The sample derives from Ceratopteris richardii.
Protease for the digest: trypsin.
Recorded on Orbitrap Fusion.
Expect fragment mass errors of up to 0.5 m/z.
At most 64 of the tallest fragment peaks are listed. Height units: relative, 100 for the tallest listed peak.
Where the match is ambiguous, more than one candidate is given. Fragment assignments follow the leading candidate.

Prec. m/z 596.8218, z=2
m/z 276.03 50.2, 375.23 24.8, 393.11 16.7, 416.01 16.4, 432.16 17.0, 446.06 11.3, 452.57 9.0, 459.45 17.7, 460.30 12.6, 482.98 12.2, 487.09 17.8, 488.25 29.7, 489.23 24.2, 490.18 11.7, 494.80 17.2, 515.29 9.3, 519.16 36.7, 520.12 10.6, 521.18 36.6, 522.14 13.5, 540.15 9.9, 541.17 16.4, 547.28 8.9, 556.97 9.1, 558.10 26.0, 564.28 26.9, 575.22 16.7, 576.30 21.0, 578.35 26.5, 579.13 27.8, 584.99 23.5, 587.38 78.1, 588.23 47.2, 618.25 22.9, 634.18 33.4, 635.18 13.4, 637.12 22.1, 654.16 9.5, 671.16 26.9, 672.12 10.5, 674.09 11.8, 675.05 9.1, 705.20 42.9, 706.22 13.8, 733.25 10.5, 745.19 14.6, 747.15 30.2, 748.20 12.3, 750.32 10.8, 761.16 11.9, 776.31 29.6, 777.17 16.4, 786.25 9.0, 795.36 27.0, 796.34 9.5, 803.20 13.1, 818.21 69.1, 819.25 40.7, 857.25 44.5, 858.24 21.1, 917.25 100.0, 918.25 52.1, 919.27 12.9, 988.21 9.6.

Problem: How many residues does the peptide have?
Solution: 11 residues in total.

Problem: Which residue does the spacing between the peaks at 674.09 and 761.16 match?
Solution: A gap of 87.07 fits serine (S), residue mass 87.03.

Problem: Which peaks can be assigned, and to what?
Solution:
y4	432.16
y5	519.16
y6	618.25
y7	747.15
y9	917.25
b2	276.03
b4	446.06
b5	575.22
b6	674.09
b7	761.16
b5-17	558.10
y3 or b3	375.23
y8 or b8	818.21
parent-18^2	587.38
y5 isotope	520.12
y7 isotope	748.20
y9 isotope	918.25

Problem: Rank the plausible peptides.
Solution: FQVAEVSGTVR (prob. 99%)

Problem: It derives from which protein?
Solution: GCVT N-terminal domain-containing protein (KP509_08G020100, A0A8T2UAU9), residues 225 to 235.

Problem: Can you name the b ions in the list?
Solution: b2, b4, b5, b6 and b7.